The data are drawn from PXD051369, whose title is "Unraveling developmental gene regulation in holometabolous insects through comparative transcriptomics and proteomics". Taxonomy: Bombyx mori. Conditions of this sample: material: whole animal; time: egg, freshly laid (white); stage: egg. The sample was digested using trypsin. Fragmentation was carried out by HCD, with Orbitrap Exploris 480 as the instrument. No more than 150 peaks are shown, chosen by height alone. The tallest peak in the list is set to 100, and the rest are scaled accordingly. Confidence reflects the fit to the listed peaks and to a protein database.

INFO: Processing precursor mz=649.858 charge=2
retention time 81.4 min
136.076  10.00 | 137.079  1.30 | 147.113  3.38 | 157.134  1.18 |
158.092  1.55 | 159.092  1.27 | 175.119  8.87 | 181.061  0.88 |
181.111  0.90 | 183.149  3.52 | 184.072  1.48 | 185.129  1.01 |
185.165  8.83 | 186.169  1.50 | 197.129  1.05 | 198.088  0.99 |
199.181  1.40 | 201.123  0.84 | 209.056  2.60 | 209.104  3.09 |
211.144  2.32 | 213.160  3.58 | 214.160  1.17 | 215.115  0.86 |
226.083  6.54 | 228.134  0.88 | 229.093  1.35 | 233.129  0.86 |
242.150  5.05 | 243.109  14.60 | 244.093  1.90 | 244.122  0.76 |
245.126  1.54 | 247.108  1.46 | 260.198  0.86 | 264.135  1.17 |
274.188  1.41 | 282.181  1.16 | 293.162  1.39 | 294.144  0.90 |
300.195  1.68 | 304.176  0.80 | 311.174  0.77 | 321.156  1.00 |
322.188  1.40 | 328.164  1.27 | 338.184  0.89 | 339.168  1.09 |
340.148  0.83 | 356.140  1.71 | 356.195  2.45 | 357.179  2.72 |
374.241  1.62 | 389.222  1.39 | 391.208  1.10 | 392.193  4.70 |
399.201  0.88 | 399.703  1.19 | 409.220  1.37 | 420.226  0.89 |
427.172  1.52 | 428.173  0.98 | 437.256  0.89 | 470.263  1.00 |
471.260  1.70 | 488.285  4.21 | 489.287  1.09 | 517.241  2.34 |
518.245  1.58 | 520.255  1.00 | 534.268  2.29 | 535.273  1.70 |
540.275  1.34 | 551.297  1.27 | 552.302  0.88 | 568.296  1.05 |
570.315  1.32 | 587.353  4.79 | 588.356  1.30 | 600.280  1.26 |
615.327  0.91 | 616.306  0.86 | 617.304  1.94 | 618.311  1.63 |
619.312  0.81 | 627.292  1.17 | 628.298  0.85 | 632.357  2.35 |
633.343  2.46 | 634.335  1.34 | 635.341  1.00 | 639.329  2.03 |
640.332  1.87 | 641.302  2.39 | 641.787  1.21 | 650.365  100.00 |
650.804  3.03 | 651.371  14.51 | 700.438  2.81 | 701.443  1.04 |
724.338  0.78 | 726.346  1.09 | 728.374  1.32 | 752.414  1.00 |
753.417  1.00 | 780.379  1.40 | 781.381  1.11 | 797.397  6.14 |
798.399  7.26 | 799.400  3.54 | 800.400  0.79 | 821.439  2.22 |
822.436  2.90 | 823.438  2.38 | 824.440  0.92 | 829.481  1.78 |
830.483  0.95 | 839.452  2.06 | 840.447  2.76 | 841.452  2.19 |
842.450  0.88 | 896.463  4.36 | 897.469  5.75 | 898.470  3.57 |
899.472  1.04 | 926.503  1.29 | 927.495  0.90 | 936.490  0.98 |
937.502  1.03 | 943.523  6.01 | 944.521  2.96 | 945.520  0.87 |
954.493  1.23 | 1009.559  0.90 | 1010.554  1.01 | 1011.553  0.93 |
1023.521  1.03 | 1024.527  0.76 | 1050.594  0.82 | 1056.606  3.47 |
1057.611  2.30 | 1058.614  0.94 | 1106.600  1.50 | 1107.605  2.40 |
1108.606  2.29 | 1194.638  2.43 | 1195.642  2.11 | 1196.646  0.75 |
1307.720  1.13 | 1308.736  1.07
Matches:
1. NQINEIVNNLK (99%)
PTMs: none; Chemical formula: C55H95N17O19; Calculated monoisotopic mass: 1297.6990 Da; Share of listed intensity explained: 18%; Bonds covered: 9 of 10; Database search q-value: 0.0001; Residues the ladder does not order: N1-Q2
Assignments: 147.113 y1; 260.198 y2; 374.241 y3; 488.285 y4; 587.353 y5; 700.438 y6; 829.481 y7; 943.523 y8; 1056.606 y9; 243.109 b2; 356.195 b3; 471.260 y4-NH3; 926.503 y8-NH3; 226.083 b2-NH3; 338.184 b3-H2O; 339.168 b3-NH3; 215.115 a2; 328.164 VNN internal; 357.179 INE internal; 470.263 INEI internal; 489.287 y4 isotope; 588.356 y5 isotope; 701.443 y6 isotope; 830.483 y7 isotope; 944.521 y8 isotope; 945.520 y8 2nd isotope; 1057.611 y9 isotope; 1058.614 y9 2nd isotope